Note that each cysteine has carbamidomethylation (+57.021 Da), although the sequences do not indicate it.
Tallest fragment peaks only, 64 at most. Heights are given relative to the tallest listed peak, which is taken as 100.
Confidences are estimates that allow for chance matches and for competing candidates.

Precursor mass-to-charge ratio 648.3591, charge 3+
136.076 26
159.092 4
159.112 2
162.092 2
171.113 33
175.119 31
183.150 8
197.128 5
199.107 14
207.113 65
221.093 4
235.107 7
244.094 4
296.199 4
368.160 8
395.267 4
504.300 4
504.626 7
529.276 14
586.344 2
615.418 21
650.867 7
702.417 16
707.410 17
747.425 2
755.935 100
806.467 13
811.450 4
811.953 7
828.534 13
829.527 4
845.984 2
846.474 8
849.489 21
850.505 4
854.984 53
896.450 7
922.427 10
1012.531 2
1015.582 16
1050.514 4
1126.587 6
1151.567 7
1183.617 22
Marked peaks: 175.119 -> y1 +R | 615.418 -> y5 | 1015.582 -> y9 | 586.344 -> y10++ +R | 650.867 -> y11++ +E | 707.410 -> y12++ +L | 755.935 -> y13++ +P | 806.467 -> y14++ +T | 854.984 -> y15++ +P | 235.107 -> b2 +SF | 747.425 -> y13-NH3++ | 845.984 -> y15-H2O++ | 846.474 -> y15-NH3++ | 207.113 -> a2 | 171.113 -> internal PT-CO | 199.107 -> internal PT
Proposed sequence: SFPTPLERPSTDLTLLR (very high)
PTMs: none
Calculated monoisotopic mass: 1942.0524 Da
Backbone bonds with an ion: 9 of 16
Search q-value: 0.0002
Measured neutral mass: 1942.055 Da

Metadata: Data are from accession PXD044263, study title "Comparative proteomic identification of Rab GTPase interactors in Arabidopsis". The sample is from Arabidopsis thaliana. Conditions of this sample: strain: Col-0; material: roots; treatment: naphthyl acetic acid; dose: 5 µM; time: 3 days after treatment (17 days growth); medium: 0.3x Murashige and Skoog, 1% sucrose, liquid; extract: anti-GFP co-immunoprecipitation of crosslinked microsomes. Digestion of the proteins employed trypsin. Acquisition instrument: Q Exactive.